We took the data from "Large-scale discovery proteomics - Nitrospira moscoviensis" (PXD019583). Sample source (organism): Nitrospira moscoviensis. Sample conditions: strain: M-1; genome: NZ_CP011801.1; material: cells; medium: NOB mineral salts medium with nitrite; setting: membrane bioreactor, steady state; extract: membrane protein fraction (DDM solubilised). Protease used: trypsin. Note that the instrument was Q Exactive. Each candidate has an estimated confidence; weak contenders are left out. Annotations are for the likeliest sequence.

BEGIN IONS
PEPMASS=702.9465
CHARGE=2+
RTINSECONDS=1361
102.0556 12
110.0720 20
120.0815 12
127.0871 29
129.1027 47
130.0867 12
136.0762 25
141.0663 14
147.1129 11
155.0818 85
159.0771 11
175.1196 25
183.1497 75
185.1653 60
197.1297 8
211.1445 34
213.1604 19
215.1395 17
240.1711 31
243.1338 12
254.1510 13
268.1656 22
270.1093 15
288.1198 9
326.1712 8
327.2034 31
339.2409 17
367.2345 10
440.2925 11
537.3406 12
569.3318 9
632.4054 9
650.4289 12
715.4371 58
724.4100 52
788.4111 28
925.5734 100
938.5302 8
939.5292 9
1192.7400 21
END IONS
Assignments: 147.1129 -> y1, 715.4371 -> y6, 925.5734 -> y8, 1192.7400 -> y11, 213.1604 -> b2, 367.2345 -> b4, 129.1027 -> y1-H2O, 130.0867 -> y1-NH3, 185.1653 -> a2, 339.2409 -> a4, 254.1510 -> internal VGP, 268.1656 -> internal GPI, 327.2034 -> internal PTK, 537.3406 -> internal PLPTK, 569.3318 -> internal PTKIE, 650.4289 -> internal PLPTKI, 102.0556 -> imm. E
Peptide call: IVGPIPLPTKIEK (0.90)
Formula: C67H117N15O17; Calculated monoisotopic mass: 1403.8752 Da; Precursor mass error: +2.3 ppm; Share of listed intensity explained: 46%; Cleavages seen: 5 of 12; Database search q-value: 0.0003; From protein: Small ribosomal subunit protein uS10 (rpsJ, A0A0K2G9K4); Precursor neutral mass: 1403.878 Da; Order not shown by the fragments: I1-V2, G3-P4, P6-L7, P8-E12